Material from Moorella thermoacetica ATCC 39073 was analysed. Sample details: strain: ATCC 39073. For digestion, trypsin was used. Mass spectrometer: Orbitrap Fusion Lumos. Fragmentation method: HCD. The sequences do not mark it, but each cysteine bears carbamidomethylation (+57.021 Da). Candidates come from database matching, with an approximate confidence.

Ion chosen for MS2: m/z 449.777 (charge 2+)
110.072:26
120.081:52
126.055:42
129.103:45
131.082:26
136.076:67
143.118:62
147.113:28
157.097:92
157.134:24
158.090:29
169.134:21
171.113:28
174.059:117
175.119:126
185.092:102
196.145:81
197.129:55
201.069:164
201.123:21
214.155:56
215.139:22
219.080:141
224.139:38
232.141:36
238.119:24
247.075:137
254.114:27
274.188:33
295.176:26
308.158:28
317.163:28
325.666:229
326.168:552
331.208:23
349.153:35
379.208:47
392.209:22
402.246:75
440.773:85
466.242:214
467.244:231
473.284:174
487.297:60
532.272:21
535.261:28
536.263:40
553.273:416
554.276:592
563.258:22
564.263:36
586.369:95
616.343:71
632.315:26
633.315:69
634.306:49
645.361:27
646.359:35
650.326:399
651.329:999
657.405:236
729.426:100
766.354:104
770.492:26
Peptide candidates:
  QLALAAGVR - highly likely, 90%
Modifications: none; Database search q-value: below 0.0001; Observed mass: 897.539 Da
Matched peaks: [(158.090, "y1-17"), (175.119, "y1"), (214.155, "a2"), (224.139, "b2-18"), (274.188, "y2"), (295.176, "b3-18"), (331.208, "y3"), (402.246, "y4"), (440.773, "prec-18^2+"), (473.284, "y5"), (586.369, "y6"), (657.405, "y7"), (770.492, "y8")]
Likely co-fragmented peptide: MDPSSFGR (2+), giving y2 232.141, b2 247.075, y3 379.208, y4 466.242, y5 553.273, y6 650.326